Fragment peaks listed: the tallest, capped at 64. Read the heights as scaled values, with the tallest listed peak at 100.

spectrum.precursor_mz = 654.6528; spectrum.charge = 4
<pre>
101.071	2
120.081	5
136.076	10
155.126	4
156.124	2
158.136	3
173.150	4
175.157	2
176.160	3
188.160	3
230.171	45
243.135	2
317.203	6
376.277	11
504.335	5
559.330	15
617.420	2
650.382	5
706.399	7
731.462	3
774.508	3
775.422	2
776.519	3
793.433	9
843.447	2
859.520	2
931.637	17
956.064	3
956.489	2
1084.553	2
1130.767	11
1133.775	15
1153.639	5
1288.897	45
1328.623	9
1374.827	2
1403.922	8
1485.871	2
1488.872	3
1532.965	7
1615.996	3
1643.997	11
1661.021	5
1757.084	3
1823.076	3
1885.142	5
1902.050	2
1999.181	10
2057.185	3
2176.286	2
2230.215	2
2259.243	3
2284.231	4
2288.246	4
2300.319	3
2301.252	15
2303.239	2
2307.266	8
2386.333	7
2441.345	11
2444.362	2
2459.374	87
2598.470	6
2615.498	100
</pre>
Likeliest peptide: [TMT6plex]-LEK[TMT6plex]EEAK[TMT6plex]QIQNLQK[TMT6plex]
Confidence in the match: fairly confident
Modifications: a TMT 6/10/11-plex tag on the N-terminus, a TMT 6/10/11-plex tag on K3, a TMT 6/10/11-plex tag on K7 and a TMT 6/10/11-plex tag on K14; Error: -0.3 ppm; Species: Homo sapiens; Measured neutral mass: 2614.582 Da; Residues the ladder does not order: L1-Q8
Fragment matches:
- Imm-Q, 101.071
- tag ion, 230.171
- y1, 376.277
- y2, 504.335
- y3, 617.420
- y4, 731.462
- y5, 859.520
- a8, 1615.996
- b8, 1643.997
- b9, 1757.084
- b10, 1885.142
- b11, 1999.181

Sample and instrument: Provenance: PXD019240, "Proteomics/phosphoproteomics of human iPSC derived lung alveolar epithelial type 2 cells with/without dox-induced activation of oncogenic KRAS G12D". Biological source: Homo sapiens. Conditions of this sample: strain: iPSC line with NKX2-1 GFP and SFTPC tdTomato reporters; material: iPSC-derived alveolar epithelial type 2 cells; genotype: doxycycline-inducible KRAS G12D in AAVS1; extract: whole proteome; tmt mix: doxycycline vs vehicle. Proteolytic enzyme: trypsin. MS/MS acquired on Q Exactive HF-X. Charge deconvolution was applied to those fragments whose charge was readable.